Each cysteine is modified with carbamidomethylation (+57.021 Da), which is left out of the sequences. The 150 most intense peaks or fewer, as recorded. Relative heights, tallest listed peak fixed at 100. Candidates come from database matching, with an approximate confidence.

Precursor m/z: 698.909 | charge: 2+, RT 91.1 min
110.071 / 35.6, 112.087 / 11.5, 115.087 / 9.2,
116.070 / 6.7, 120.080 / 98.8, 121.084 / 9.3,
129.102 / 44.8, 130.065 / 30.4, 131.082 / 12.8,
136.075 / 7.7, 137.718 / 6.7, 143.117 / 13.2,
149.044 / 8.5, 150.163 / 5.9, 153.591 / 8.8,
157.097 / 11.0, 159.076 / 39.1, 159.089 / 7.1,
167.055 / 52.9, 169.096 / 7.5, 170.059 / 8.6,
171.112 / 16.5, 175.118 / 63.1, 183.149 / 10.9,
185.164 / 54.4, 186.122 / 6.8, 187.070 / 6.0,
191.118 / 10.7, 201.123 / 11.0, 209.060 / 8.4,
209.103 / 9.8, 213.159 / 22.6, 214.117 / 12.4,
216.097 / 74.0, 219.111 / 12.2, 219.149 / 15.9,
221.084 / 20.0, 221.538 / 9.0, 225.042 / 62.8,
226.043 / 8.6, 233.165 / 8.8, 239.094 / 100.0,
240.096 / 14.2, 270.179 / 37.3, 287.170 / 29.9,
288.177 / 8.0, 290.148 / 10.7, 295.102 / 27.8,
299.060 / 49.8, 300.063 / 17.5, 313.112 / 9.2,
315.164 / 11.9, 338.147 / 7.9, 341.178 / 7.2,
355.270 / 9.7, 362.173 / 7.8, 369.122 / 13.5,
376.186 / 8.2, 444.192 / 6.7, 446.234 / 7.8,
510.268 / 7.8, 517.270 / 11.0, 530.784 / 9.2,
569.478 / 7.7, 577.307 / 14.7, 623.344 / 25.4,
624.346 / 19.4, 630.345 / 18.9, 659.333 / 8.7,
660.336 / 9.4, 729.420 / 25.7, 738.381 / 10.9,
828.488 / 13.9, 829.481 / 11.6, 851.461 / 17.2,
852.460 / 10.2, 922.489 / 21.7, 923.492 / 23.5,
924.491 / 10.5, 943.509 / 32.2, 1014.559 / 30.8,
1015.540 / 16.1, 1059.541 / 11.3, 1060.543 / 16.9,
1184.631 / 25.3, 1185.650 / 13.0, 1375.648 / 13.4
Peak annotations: 175.118 y1+, 446.234 y4+, 517.270 y5+, 630.345 y6+, 729.420 y7+, 828.488 y8+, 943.509 y9+, 1014.559 y10+, 213.159 b2+, 270.179 b3+, 185.164 a2+, 112.087 imm(R-NH3)
Assignment: LVGLADVVIAAAER - 0.99
Modified residues: none | Matched intensity: 19% | Protein's organism: Nitrospira moscoviensis | Precursor neutral mass: 1395.803 Da
Another precursor seems to contribute: TGGVAAFIDAEHALDLTYAR [z=3] - 159.076 b2+, 216.097 b3+, 315.164 b4+, 623.344 y5+, 851.461 y7+, 922.489 y8+

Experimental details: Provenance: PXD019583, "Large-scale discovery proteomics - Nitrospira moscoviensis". The sample was sourced from Nitrospira moscoviensis. Sample details: run type: fraction series; strain: M-1; genome: NZ_CP011801.1; material: cells; medium: NOB mineral salts medium with nitrite; setting: membrane bioreactor, steady state; extract: soluble protein fraction, high pH reversed-phase fractionated; fraction: high pH fraction 7. Enzyme: trypsin. The instrument was Q Exactive.